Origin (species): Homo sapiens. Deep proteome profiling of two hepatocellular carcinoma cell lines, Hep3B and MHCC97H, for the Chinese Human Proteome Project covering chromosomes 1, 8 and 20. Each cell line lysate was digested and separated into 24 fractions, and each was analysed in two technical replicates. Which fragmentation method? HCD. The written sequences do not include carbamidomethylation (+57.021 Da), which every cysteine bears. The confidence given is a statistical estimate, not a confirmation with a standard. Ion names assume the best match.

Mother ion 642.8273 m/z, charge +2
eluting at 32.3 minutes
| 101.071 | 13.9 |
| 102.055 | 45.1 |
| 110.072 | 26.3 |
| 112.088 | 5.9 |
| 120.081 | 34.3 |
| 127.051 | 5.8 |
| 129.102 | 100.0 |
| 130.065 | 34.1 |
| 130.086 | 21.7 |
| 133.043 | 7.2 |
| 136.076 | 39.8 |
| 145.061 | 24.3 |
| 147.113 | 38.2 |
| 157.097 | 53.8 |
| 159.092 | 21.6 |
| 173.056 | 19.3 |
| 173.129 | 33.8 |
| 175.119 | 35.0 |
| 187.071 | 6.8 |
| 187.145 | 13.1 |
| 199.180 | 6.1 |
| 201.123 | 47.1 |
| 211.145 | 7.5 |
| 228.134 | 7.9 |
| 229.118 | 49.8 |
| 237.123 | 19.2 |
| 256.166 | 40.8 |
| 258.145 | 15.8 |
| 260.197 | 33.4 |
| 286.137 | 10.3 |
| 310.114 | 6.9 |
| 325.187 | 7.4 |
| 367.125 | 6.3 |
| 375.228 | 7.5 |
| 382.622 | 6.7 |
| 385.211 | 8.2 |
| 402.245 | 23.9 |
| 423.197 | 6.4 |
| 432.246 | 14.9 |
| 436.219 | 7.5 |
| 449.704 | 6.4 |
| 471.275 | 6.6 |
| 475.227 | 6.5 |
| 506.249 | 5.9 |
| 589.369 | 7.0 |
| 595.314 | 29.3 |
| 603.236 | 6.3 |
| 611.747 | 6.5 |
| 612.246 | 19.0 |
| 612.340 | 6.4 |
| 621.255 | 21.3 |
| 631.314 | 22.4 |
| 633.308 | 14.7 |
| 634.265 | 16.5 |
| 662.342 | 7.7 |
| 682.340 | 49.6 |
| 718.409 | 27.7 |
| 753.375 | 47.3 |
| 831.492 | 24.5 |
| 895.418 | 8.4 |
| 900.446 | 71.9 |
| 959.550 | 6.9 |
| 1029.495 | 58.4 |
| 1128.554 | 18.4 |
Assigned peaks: 102.055 immonium E, 120.081 immonium F, 129.102 a2, 130.086 y1-NH3, 136.076 immonium Y, 145.061 internal GD-CO, 147.113 y1, 157.097 b2, 173.056 internal GD, 201.123 internal VE-CO, 229.118 internal VE, 256.166 b3, 260.197 y2, 375.228 y3, 385.211 b4, 432.246 y4, 506.249 y9-H2O²⁺, 595.314 y5, 682.340 y6, 753.375 y7, 900.446 y8, 1029.495 y9, 1128.554 y10
Putative peptide: GVVEFASYGDLK (99%)
Mods: none
Formula: C59H89N13O19
Protein: Serine/arginine-rich splicing factor 5 (SRSF5, Q13243)
Location: 147-158
Species: Homo sapiens
Order not shown by the fragments: G1-V2